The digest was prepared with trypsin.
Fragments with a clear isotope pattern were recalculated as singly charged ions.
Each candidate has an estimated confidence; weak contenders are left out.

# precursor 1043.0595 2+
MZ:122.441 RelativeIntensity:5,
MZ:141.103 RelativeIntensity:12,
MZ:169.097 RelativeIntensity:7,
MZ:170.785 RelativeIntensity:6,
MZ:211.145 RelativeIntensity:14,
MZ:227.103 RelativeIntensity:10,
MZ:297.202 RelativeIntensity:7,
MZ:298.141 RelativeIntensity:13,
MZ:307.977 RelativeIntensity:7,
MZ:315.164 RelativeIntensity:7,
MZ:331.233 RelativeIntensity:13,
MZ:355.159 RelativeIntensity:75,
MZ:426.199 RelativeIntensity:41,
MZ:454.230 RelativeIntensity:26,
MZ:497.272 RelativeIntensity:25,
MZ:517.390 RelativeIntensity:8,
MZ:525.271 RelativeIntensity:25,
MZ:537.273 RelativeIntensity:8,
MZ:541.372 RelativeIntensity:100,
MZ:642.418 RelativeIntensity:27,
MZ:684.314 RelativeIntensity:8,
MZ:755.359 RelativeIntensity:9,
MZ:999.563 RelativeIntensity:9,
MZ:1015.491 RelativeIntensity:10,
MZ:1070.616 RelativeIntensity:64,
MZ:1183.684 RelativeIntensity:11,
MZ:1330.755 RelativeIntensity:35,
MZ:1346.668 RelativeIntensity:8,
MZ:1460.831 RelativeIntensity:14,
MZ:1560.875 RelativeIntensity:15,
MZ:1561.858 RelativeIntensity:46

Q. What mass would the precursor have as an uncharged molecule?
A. 2084.104 Da, obtained as 2 × (m/z − 1.00728).

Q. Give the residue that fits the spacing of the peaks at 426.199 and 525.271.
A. A difference of 99.072 is observed; it matches valine (V), residue mass 99.068.

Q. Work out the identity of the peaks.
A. 331.233 [y3 +IAK], 541.372 [y5 +PI], 642.418 [y6 +T], 999.563 [y9 +EEV], 1070.616 [y10 +A], 1183.684 [y11 +I], 1330.755 [y12 +F], 1560.875 [y14 +TE], 169.097 [b2 +AP], 298.141 [b3 +E], 426.199 [b4 +Q], 525.271 [b5 +V], 755.359 [b7 +TE], 1015.491 [b9 +FI], 141.103 [a2], 497.272 [a5], 211.145 [int. PI], 227.103 [int. PE], 355.159 [int. PEQ], 454.230 [int. PEQV]

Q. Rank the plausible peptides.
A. APEQVTEFIAEEVTPIIAK
How sure: 99%
Alternatives: none in contention

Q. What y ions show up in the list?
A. y3, y5, y6, y9, y10, y11, y12 and y14.